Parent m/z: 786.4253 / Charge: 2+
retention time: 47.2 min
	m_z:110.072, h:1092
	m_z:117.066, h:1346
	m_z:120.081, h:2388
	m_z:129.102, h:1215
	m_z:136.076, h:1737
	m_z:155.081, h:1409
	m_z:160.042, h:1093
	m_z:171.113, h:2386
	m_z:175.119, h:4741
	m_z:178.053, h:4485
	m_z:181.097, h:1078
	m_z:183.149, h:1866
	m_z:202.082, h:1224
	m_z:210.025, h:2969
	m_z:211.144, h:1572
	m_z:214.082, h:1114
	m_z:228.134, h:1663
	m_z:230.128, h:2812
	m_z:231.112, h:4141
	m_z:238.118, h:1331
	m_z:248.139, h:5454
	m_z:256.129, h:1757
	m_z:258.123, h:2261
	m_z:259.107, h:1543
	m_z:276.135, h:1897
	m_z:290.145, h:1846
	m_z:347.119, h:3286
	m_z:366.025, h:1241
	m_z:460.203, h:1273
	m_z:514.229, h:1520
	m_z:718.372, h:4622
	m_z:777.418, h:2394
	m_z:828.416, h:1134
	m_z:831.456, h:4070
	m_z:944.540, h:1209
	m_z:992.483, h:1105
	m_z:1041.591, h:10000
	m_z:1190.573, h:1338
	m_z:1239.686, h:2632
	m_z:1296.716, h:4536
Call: QFGPTPLLSVLEDR, near certain
Mods: none; Formula: C71H114N18O22; Calculated monoisotopic mass: 1570.8355 Da; Precursor error: +0.3 ppm; Bonds covered: 8 of 13; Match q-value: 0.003; Neutral mass: 1570.836 Da; Order not shown by the fragments: Q1-F2, P4-T5, S9-E12
Assignments: 120.081 [immonium F], 155.081 [int GP], 175.119 [y1], 183.149 [int PL-CO], 211.144 [int PL], 238.118 [int GPT-H2O], 248.139 [a2], 256.129 [int GPT], 258.123 [b2-H2O], 259.107 [b2-NH3], 276.135 [b2], 290.145 [y2], 514.229 [b5-NH3], 718.372 [y6], 777.418 [parent-H2O++], 831.456 [y7], 944.540 [y8], 1041.591 [y9], 1239.686 [y11], 1296.716 [y12]

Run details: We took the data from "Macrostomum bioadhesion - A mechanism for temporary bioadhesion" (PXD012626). The sample under study is from Macrostomum lignano. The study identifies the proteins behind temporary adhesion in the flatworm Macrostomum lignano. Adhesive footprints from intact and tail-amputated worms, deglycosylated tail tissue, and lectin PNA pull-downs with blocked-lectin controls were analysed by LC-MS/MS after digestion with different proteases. The sample: strain: DV1; material: adhesive footprints. Digestion protease: trypsin. Spectra were recorded on Q Exactive using HCD fragmentation.